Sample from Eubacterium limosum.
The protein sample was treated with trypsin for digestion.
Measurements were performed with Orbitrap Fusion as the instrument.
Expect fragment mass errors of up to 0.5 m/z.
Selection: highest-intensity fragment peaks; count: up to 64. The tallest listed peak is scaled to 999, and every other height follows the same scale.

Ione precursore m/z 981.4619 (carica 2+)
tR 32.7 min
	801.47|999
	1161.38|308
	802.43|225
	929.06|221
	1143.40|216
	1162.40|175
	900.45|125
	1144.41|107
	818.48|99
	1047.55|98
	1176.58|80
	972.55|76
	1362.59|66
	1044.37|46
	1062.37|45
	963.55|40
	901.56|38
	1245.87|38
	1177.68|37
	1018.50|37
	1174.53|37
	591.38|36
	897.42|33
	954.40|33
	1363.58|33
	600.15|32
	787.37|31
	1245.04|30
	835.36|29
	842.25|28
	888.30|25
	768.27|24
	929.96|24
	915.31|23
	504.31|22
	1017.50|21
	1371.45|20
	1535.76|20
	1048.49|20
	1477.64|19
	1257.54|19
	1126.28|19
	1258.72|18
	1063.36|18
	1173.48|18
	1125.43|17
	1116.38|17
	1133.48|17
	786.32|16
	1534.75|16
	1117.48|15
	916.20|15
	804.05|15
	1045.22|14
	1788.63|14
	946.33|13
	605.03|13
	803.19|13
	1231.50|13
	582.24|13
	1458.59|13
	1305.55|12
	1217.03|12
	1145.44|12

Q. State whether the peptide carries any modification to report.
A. Modifications to report: none.

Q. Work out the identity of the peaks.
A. 504.31 y4 | 591.38 y5 | 600.15 b5 | 768.27 b7-18 | 801.47 y7 | 802.43 y7 isotope | 818.48 y15^2+ | 897.42 b8-18 | 900.45 y8 | 901.56 y8 isotope | 915.31 b8 | 916.20 b8 isotope | 972.55 parent-18^2+ | 1044.37 b9-18 | 1045.22 b9-18 isotope | 1047.55 y9 | 1048.49 y9 isotope | 1062.37 b9 | 1063.36 b9 isotope | 1143.40 b10-18 | 1144.41 b10-18 isotope | 1161.38 b10 | 1162.40 b10 isotope | 1176.58 y10 | 1177.68 y10 isotope | 1362.59 y12 | 1363.58 y12 isotope | 1371.45 b12 | 1458.59 b13

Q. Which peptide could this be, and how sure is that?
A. YYTGDGEEFVPLSSEIR (confidence 0.99)

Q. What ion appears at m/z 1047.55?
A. Ion: y9. m/z: 1047.55. Corresponds to the last 9 residues (FVPLSSEIR), charge 1+.

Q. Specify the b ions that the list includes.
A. b5, b8, b9, b10, b12 and b13.

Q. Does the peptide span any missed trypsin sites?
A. Zero missed sites.

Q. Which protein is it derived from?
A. V-type ATPase 116kDa subunit family protein (PTZ04_07140, A0ABT5UM72), residues 636 to 652 (shared; other genes: 2).